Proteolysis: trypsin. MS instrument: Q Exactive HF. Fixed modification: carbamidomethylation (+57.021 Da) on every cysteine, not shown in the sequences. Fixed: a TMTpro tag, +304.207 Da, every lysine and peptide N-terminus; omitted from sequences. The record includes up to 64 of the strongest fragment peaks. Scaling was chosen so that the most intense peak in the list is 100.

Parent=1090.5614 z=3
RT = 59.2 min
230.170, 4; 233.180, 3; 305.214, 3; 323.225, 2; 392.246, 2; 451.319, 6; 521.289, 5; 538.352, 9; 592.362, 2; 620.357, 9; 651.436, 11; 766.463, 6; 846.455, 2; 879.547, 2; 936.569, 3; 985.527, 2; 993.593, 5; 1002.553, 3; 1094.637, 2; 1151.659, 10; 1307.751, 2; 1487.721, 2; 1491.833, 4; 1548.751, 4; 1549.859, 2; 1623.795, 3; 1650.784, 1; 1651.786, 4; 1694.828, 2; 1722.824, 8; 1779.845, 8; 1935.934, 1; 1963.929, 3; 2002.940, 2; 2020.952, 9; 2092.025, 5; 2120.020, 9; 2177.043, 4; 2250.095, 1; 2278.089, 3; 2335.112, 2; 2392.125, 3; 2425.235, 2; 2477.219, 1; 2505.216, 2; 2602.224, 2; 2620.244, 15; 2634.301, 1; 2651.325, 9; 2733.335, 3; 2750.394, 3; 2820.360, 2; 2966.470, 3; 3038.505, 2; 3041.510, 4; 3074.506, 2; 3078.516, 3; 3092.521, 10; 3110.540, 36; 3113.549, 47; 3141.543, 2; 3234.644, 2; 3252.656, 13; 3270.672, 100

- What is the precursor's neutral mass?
  3268.662 Da [(m/z − 1.00728) × 3].

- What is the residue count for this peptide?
  Residue count: 26.

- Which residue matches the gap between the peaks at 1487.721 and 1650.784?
  Taking the difference yields 163.063, in agreement with tyrosine (Y), residue mass 163.063.

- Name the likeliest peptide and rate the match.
  SEVPERPNNCYAGPSGVGTGGLDISK (99%)

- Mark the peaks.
  tag ion 305.21, b1 392.25, y1 451.32, b2 521.29, y2 538.35, a3 592.36, b3 620.36, y3 651.44, y4 766.46, b5 846.46, y5 879.55, y6 936.57, b6-NH3 985.53, y7 993.59, b6 1002.55, y8 1094.64, y9 1151.66, y11 1307.75, b10 1487.72, y13 1491.83, b11 1650.78, b16-NH3 2002.94, y20-H2O 2250.10, b23-NH3 2602.22

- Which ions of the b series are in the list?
  b1, b2, b3, b5, b6, b10 and b11.

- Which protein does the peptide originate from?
  Proline-rich transmembrane protein 3 (Prrt3, D3ZWQ0), residues 722 to 747.

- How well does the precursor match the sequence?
  Calculation gives m/z 1090.5621, hence an error of -0.6 ppm.